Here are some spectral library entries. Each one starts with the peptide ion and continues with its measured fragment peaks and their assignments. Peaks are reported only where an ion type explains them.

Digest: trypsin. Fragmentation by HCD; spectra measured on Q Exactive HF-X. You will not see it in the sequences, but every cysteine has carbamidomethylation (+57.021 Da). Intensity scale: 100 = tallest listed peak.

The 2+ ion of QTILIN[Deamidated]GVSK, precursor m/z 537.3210
1. 844.526[31] (y8)
2. 731.441[49] (y7)
3. 618.354[68] (y6)
4. 528.316[72] (prec-H2O++)
5. 505.268[100] (y5)
6. 439.266[14] (b4-NH3)
7. 438.277[15] (b4-H2O)
8. 326.174[16] (b3-NH3)
9. 325.192[20] (b3-H2O)
10. 234.149[36] (y2)
11. 230.117[16] (b2)
12. 212.106[32] (b2-H2O)
13. 202.121[11] (a2)
14. 147.115[82] (y1)
15. 130.088[43] (y1-NH3)
16. 129.104[70] (y1-H2O)
17. 101.073[15] (a1)
Chance of being right: 99%